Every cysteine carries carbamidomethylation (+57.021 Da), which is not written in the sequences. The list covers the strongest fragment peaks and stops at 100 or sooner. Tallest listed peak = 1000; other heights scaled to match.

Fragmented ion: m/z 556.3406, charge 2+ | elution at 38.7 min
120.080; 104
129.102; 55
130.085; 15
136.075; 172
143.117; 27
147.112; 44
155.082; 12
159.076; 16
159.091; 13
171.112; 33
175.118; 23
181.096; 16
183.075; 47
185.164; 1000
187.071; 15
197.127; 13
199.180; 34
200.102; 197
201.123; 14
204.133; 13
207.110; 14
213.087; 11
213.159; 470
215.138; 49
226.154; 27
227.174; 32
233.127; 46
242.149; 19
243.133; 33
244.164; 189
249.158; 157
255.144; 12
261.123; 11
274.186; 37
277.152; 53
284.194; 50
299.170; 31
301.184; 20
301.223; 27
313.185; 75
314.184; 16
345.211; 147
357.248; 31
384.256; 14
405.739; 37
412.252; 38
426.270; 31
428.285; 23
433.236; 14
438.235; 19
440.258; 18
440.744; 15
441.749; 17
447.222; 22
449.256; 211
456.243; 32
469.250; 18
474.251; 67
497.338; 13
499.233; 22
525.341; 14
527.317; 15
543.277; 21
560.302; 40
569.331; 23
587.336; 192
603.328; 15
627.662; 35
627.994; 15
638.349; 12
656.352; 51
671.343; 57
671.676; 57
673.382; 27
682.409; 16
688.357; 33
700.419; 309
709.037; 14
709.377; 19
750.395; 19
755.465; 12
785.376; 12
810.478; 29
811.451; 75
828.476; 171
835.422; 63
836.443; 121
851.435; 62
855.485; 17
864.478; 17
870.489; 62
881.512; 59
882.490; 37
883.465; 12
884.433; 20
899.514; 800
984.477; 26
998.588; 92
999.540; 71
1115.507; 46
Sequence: LVAQILETPK [very strong]
PTMs: none
Explained intensity: 67%
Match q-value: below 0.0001
Protein: Autophagy-related protein 11 C-terminal domain-containing protein (epg-7, Q22342)
Organism: Caenorhabditis elegans
Neutral mass: 1110.667 Da
Peak identities: y1+ (147.112), y2+ (244.164), y3+ (345.211), y4+ (474.251), y5+ (587.336), y6+ (700.419), y7+ (828.476), y8+ (899.514), y9+ (998.588), b2+ (213.159), b3+ (284.194), b4+ (412.252), b5+ (525.341), y1-H2O+ (129.102), y1-NH3+ (130.085), y2-H2O+ (226.154), y4-H2O+ (456.243), y5-H2O+ (569.331), y6-H2O+ (682.409), y7-NH3+ (811.451), y7-H2O++ (405.739), y8-H2O+ (881.512), y8-NH3+ (882.490), y8-NH3++ (441.749), a2+ (185.164), a4+ (384.256), a5+ (497.338), internal VA-CO (143.117), internal VA (171.112), internal IL-CO (199.180), internal AQ (200.102), internal LE-CO (215.138), internal IL (227.174), internal QI (242.149), internal LE (243.133), internal VAQ (299.170), internal AQI (313.185), internal AQIL (426.270)

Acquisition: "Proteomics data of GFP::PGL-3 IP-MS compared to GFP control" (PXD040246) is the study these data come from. Sampled organism(s): Caenorhabditis elegans. Sample details: material: embryos; treatment: heat stress (26 °C); extract: GFP-Trap immunoprecipitation. The peptides come from proteins digested with trypsin. Spectra were recorded on Orbitrap Exploris 480 using HCD fragmentation.